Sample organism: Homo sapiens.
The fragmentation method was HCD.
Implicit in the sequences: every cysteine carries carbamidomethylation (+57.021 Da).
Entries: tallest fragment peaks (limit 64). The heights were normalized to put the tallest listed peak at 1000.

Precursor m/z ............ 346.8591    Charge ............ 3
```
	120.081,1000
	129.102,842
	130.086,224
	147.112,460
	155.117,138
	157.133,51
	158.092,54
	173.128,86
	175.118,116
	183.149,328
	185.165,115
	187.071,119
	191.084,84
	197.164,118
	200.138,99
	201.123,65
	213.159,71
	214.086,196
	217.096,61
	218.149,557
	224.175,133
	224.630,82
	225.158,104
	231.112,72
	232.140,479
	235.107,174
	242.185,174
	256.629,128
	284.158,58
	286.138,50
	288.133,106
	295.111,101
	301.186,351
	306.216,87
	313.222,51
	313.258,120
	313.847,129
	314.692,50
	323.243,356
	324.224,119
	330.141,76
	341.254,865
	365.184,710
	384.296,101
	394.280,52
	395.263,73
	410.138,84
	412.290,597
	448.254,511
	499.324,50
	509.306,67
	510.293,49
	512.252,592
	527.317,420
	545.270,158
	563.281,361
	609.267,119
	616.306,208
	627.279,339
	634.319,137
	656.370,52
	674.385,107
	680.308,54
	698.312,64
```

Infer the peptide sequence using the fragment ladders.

With m/z 346.8591 and charge 3+, the precursor has a neutral mass of 1037.555 Da.

y ions read from the C-terminal end; the starting point is water plus a proton (19.018):
y1 147.112: +128.094 = K
y2 218.149: +71.037 = A
y3 365.184: +147.035 = M(+15.99)
y4 512.252: +147.068 = F
y5 627.279: +115.027 = D
y6 698.312: +71.033 = A
Delta (MH+ - last y): 340.25 = residues left unassigned

b series, reading in from the N-terminus, initial value a proton (1.007):
b2 242.185: +241.178 = a gap (could be K + L/I, in either order)
b3 341.254: +99.069 = V
b4 412.290: +71.036 = A
b5 527.317: +115.027 = D
b6 674.385: +147.068 = F
Last b -> MH+ - H2O (whole peptide): 346.17 = residues left unassigned

These singly charged ions give only part of the sequence: [241.178 Da]VADFM(+15.99)AK.

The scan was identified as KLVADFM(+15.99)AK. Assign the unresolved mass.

241.178: KL, 241.179 by calculation
The whole peptide comes to 1037.558 Da, against 1037.555 measured.

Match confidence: firm
Interpreted peaks: y1 147.112 | y2 218.149 | y3 365.184 | y4 512.252 | y4^2+ 256.629 | y5 627.279 | y6 698.312 | b2 242.185 | b3 341.254 | b4 412.290 | b5 527.317 | b6 674.385 | y1-H2O 129.102 | y1-NH3 130.086 | y2-H2O 200.138 | y2-NH3 201.123 | y3-CH4SO 301.186 | y4-CH4SO 448.254 | y4-CH4SO^2+ 224.630 | y5-CH4SO 563.281 | y5-H2O 609.267 | y6-CH4SO 634.319 | y6-H2O 680.308 | b2-H2O 224.175 | b2-NH3 225.158 | b3-H2O 323.243 | b3-NH3 324.224 | b4-H2O 394.280 | b4-NH3 395.263 | b5-H2O 509.306 | b5-NH3 510.293 | b6-H2O 656.370 | a3 313.258 | a4 384.296 | a5 499.324 | int(LV-CO) 185.165 | int(AD) 187.071 | int(LV) 213.159 | int(VAD) 286.138 | int(FM(+15.99)) 295.111 | int(DFM(+15.99)) 410.138 | Imm-F 120.081